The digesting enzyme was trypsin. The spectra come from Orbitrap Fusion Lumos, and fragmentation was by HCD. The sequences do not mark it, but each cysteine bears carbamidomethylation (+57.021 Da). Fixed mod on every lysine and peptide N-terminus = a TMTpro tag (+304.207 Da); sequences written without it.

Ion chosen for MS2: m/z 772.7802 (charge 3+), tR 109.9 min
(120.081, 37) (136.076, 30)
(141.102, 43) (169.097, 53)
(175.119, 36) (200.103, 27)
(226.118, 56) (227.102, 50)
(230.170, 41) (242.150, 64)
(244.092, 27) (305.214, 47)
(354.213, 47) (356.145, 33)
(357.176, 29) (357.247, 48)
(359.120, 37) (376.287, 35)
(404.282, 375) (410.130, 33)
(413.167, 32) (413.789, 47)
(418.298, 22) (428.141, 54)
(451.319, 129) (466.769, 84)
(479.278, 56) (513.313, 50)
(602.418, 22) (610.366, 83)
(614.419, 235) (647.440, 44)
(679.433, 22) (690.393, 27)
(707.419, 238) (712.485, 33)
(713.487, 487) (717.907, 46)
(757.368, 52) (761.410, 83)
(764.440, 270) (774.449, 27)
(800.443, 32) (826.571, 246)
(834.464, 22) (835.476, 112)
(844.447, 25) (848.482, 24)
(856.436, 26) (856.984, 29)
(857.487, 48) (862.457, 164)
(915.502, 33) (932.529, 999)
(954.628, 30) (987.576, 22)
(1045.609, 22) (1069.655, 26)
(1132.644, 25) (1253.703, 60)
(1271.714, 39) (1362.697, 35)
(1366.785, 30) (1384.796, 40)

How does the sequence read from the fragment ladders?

With a charge of 3+, the precursor at m/z 772.7802 amounts to 2315.319 Da as a neutral molecule.

y ladder as read from the C-terminus, with water plus a proton (19.018) as the base:
y1 175.119: +156.101 = R
y ion 513.313: +338.194 = an open gap
y ion 610.366: +97.053 = P
y ion 707.419: +97.053 = P
y ion 764.440: +57.021 = G
y ion 835.476: +71.036 = A
y ion 932.529: +97.053 = P
y ion 1045.609: +113.080 = L/I
y ion 1132.644: +87.035 = S
y ion 1362.697: +230.053 = possibly D + D
Spacing between the final y ion and MH+: 953.63 = an open gap

b ladder from the N-terminus, baseline proton = 1.007:
b1 404.282: +403.275 = V with the terminal +304.21
b3 614.419: +210.137 = a gap consistent with L/I + P
b4 713.487: +99.068 = V
b5 826.571: +113.084 = L/I
b6 954.628: +128.057 = Q
b7 1069.655: +115.027 = D
b9 1271.714: +202.059 = a gap consistent with A + M, or D + S
b10 1384.796: +113.082 = L/I

From b 1069.655, y 1132.644 and the neutral mass: 115.03 = D

What the steps support is V[210.137]VLQDDSLPAGPP[338.194]R; they leave the rest open. I and L are not distinguished.

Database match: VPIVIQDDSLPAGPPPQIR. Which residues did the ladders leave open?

The gap of 210.137 is PI, calculated 210.137.
The gap of 338.194 is PQI, calculated 338.195.
Calculated mass 2315.317 Da; observed 2315.319 Da.

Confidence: 99%
Labelled peaks:
- y1, 175.119
- y4, 513.313
- y5, 610.366
- y6, 707.419
- y6++, 354.213
- y7, 764.440
- y8, 835.476
- y9, 932.529
- y9++, 466.769
- y10, 1045.609
- y11, 1132.644
- y13, 1362.697
- b1, 404.282
- b3, 614.419
- b4, 713.487
- b5, 826.571
- b6, 954.628
- b7, 1069.655
- b9, 1271.714
- b10, 1384.796
- y6-NH3, 690.393
- y9-NH3, 915.502
- b9-H2O, 1253.703
- b10-H2O, 1366.785
- a1, 376.287
- internal PA-CO, 141.102
- internal PA, 169.097
- internal PQ, 226.118
- internal IQ, 242.150
- internal QD, 244.092
- internal IQD, 357.176
- internal QDD, 359.120
- tag ion, 305.214